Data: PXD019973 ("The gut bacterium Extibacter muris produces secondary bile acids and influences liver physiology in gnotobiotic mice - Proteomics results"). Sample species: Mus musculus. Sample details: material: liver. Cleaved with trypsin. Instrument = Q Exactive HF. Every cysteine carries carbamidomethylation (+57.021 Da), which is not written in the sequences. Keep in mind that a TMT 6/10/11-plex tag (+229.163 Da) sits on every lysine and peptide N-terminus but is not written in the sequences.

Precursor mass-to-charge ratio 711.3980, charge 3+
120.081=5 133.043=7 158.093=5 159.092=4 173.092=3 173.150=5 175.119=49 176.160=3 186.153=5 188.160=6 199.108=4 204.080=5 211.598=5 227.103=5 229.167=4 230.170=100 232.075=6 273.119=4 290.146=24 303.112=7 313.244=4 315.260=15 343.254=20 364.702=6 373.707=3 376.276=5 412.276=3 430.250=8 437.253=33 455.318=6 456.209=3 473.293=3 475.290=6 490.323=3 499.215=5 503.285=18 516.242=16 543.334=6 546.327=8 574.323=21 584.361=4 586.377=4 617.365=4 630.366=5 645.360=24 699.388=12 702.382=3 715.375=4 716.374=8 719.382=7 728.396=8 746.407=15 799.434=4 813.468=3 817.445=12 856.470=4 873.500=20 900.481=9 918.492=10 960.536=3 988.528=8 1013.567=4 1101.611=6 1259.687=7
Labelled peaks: 175.119 -> y_1 +R | 290.146 -> y_2 +D | 516.242 -> y_4 +PE | 873.500 -> y_5 +K | 437.253 -> y_5^2 | 988.528 -> y_6 +D | 1101.611 -> y_7 +L | 343.254 -> b_1 +L | 503.285 -> b_2 +C | 574.323 -> b_3 +A | 645.360 -> b_4 +A | 746.407 -> b_5 +T | 817.445 -> b_6 +A | 918.492 -> b_7 +T | 1259.687 -> b_10 +ILD | 158.093 -> y_1-NH3 | 273.119 -> y_2-NH3 | 499.215 -> y_4-NH3 | 856.470 -> y_5-NH3 | 728.396 -> b_5-H2O | 799.434 -> b_6-H2O | 900.481 -> b_7-H2O | 1013.567 -> b_8-H2O | 315.260 -> a_1 | 475.290 -> a_2 | 546.327 -> a_3 | 617.365 -> a_4 | 173.092 -> internal AT | 199.108 -> internal PE-CO | 204.080 -> internal CA-CO | 227.103 -> internal PE | 232.075 -> internal CA | 303.112 -> internal CAA | 455.318 -> internal KP | 473.293 -> internal DK | 584.361 -> internal KPE | 586.377 -> internal LDK | 699.388 -> internal DKPE | 133.043 -> imm(C(cam)) | 230.170 -> whole tag
Assignment: LCAATATILDKPEDR
Est. probability: 99%
Chemical formula: C86[13C]8H160N22[15N]2O29S
Theoretical neutral mass: 2131.1713 Da
Precursor error: +0.4 ppm
Cleavages seen: 13 of 14
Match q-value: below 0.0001
From protein: D-dopachrome decarboxylase (Ddt, O35215)
Residues: 23-37
Species: Mus musculus
Order not shown by the fragments: P12-E13